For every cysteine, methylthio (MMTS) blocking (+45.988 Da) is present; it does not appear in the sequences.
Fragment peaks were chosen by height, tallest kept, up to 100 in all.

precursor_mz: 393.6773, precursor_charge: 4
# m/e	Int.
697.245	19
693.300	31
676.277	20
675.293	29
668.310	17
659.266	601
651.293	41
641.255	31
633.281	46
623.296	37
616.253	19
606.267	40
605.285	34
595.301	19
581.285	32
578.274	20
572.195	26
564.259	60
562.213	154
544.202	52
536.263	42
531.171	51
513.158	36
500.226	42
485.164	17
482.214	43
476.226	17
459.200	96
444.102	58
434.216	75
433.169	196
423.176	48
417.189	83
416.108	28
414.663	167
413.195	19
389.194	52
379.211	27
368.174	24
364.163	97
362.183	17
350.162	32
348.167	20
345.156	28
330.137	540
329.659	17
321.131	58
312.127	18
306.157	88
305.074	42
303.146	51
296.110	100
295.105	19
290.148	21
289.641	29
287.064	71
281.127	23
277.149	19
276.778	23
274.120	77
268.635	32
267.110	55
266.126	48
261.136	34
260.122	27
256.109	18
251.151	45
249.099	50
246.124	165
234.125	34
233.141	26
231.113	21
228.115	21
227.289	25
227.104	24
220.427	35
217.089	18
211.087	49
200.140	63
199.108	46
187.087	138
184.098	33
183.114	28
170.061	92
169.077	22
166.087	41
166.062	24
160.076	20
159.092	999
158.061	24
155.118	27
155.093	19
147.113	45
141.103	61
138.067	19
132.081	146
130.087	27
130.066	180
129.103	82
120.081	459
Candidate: NIHQFSWPEHCK
Chance of being right: 99%
Competing matches: n/a
Elemental formula: C70H98N20O18S2 | Monoisotopic mass: 1570.6809 Da | Precursor mass error: -0.5 ppm | Explained intensity: 64% | Cleavages seen: 6 of 11 | From protein: Sucrose-phosphate synthase 1 (SPS1, Q94BT0) | Observed mass: 1570.680 Da
Assigned peaks:
  147.113 y1
  296.110 y2
  433.169 y3
  217.089 y3 2+
  562.213 y4
  659.266 y5
  330.137 y5 2+
  220.427 y5 3+
  423.176 y6 2+
  129.103 y1-H2O
  130.087 y1-NH3
  544.202 y4-H2O
  641.255 y5-H2O
  321.131 y5-H2O 2+
  414.663 y6-NH3 2+
  348.167 b3-NH3
  476.226 b4-NH3
  623.296 b5-NH3
  200.140 a2
  199.108 internal PE-CO
  227.104 internal PE
  246.124 internal SW-CO
  249.099 internal EH-H2O
  251.151 internal IH
  256.109 internal SW-H2O
  266.126 internal HQ
  267.110 internal EH
  274.120 internal SW
  287.064 internal HC
  364.163 internal PEH
  379.211 internal IHQ
  413.195 internal HQF
  416.108 internal EHC
  500.226 internal HQFS
  513.158 internal PEHC
  120.081 imm. F
  159.092 imm. W

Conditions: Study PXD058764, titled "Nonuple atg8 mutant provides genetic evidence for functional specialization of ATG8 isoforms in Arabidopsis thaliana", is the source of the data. The analysed material came from Arabidopsis thaliana. Sample details: strain: Col-0; material: seedlings, 7-day-old; extract: streptavidin pull-down of biotinylated proteins, on-bead trypsin digest. Proteolytic enzyme: trypsin. The measurements used Orbitrap Exploris 480 as the mass spectrometer and HCD for fragmentation.